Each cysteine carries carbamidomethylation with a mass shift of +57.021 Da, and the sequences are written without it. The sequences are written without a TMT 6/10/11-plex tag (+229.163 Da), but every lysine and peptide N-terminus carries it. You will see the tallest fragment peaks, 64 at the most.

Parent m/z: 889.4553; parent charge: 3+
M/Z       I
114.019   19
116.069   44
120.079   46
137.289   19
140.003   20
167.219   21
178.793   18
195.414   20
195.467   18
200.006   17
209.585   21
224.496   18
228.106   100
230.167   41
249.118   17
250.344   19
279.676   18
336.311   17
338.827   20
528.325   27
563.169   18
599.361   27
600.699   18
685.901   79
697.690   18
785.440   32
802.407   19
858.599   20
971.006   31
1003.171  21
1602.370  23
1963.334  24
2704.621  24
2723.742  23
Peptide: AGLGAWVEKPTEQDQFSFTP - 0.90
Modified residues: only the fixed ones
Molecular formula: C117[13C]8H186N26[15N]2O36
Calculated mass: 2665.3794 Da
Bonds covered: 6 of 19
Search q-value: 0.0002
Organism: Mus musculus
Order taken from the database: A1-G4, V7-K9, P10-D14, Q15-T19
Fragment assignments: {"116.069": "y1+", "528.325": "b4+", "599.361": "b5+", "785.440": "b6+", "685.901": "b9++", "971.006": "b14++", "120.079": "F immonium", "230.167": "whole tag"}

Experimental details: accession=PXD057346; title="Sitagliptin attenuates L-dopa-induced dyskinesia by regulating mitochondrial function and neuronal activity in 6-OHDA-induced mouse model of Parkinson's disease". organism=Mus musculus. The sample: run type: fraction series; material: striatum; mixed conditions: vehicle + L-dopa and sitagliptin + L-dopa; fraction: fraction 05. The enzyme used for digestion was trypsin. Precursors were fragmented using HCD; instrument: Orbitrap Exploris 240.